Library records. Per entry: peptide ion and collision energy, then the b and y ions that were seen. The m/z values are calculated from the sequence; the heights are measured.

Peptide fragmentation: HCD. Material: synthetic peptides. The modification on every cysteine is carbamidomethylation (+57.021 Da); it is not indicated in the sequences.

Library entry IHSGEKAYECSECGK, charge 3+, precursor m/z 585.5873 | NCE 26
147.113;9 = y1
204.134;17 = y2
251.150;306 = b2
338.182;31 = b3
362.193;14 = b7++
364.165;31 = y3
370.639;5 = y6++
435.160;3 = y7++
443.725;19 = b8++
493.208;11 = y4
508.246;15 = b9++
516.692;11 = y8++
524.246;5 = b5
552.210;10 = y9++
580.240;236 = y5
588.261;15 = b10++
616.258;19 = y10++
631.777;9 = b11++
652.341;11 = b6
680.779;4 = y11++
696.298;11 = b12++
709.290;89 = y12++
723.378;9 = b7
740.270;64 = y6
752.806;999 = y13++
776.314;4 = b13++
804.825;10 = b14++
821.335;37 = y14++
869.313;50 = y7
1032.376;36 = y8
1103.413;21 = y9

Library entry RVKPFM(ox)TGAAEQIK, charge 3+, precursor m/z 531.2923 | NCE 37
147.113;999 = y1
241.166;102 = b4++
256.177;165 = b2
260.197;351 = y2
314.700;96 = b5++
384.272;604 = b3
388.255;147 = y3
438.742;45 = b7++
467.252;80 = b8++
481.325;51 = b4
502.771;305 = b9++
517.298;177 = y4
538.289;439 = b10++
588.335;350 = y5
602.811;361 = b11++
628.393;215 = b5
659.372;307 = y6
666.840;118 = b12++
716.394;671 = y7
775.428;79 = b6
817.441;480 = y8
964.477;102 = y9
1004.535;61 = b9
1075.572;70 = b10
1204.614;130 = b11

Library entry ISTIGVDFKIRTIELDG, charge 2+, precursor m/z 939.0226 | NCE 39
191.066;157 = y2
201.123;354 = b2
302.171;148 = b3
803.426;235 = y7
916.510;308 = y8
1044.605;330 = y9
1191.673;784 = y10
1306.700;729 = y11
1405.769;209 = y12
1462.790;999 = y13
1575.874;165 = y14

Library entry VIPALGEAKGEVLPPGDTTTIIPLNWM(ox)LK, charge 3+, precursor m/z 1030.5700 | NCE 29
147.113;13 = y1
260.197;15 = y2
310.213;487 = b3
407.232;33 = y3
459.249;63 = y7++
515.791;22 = y8++
593.312;40 = y4
687.903;21 = b14++
707.354;71 = y5
736.430;20 = b15++
781.418;32 = y13++
820.439;30 = y6
858.455;210 = y15++
917.491;916 = y7
923.501;44 = b19++
974.025;53 = b20++
1030.567;999 = b21++
1030.575;999 = y8
1065.594;345 = b11
1143.659;93 = y9
1244.707;128 = y10
1345.755;80 = y11
1374.799;301 = b14
1390.749;323 = y26++
1715.904;114 = y15

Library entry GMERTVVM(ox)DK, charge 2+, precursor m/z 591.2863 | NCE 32
147.113;566 = y1
189.069;83 = b2
262.140;530 = y2
337.668;17 = b6++
387.202;50 = b7++
409.175;374 = y3
432.734;104 = y7++
474.213;105 = b4
497.255;54 = y8++
508.244;147 = y4
562.776;57 = y9++
575.261;97 = b5
607.312;60 = y5
674.329;472 = b6
708.360;64 = y6
773.397;999 = b7
920.433;276 = b8
993.503;14 = y8
1035.460;310 = b9

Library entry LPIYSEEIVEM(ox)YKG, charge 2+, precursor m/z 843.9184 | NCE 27
204.134;218 = y2
211.144;999 = b2
324.228;374 = b3
367.198;120 = y3
487.292;219 = b4
514.233;188 = y4
574.324;75 = b5
643.276;252 = y5
682.308;15 = y11++
703.366;68 = b6
738.850;33 = y12++
742.344;263 = y6
787.376;751 = y13++
806.402;18 = b13++
832.409;231 = b7
855.428;161 = y7
945.493;139 = b8
984.471;162 = y8
1044.561;85 = b9
1113.513;160 = y9
1173.604;76 = b10
1200.545;482 = y10
1320.639;49 = b11
1363.609;587 = y11
1476.693;215 = y12
1483.703;20 = b12
1573.745;30 = y13

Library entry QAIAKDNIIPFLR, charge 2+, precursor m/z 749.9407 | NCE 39
175.119;423 = y1
200.103;730 = b2
288.203;80 = y2
313.187;434 = b3
384.224;23 = b4
435.271;47 = y3
512.319;5 = b5
532.324;999 = y4
558.332;68 = y9++
593.851;25 = y10++
645.408;353 = y5
650.393;7 = y11++
685.911;8 = y12++
758.492;167 = y6
854.473;8 = b8
872.535;608 = y7
987.562;624 = y8
1115.657;300 = y9
1186.694;443 = y10
1299.778;136 = y11
1370.815;14 = y12

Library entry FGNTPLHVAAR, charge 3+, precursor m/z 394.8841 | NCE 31
175.119;999 = y1
205.097;103 = b2
246.156;56 = y2
277.164;390 = y5++
317.193;233 = y3
319.140;21 = b3
333.706;67 = y6++
382.232;329 = y7++
416.262;379 = y4
432.756;63 = y8++
518.288;86 = y10++
553.320;479 = y5
666.405;169 = y6
763.457;515 = y7
864.505;22 = y8

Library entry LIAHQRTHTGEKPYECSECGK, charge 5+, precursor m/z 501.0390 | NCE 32
147.113;389 = y1
204.134;514 = y2
227.175;407 = b2
364.165;999 = y3
493.208;292 = y4
580.240;768 = y5
622.828;185 = b11++
689.639;979 = y17+++
722.298;245 = y12++
735.325;428 = y18+++
740.270;650 = y6
759.004;399 = y19+++
772.821;196 = y13++
869.313;396 = y7
1129.429;364 = y9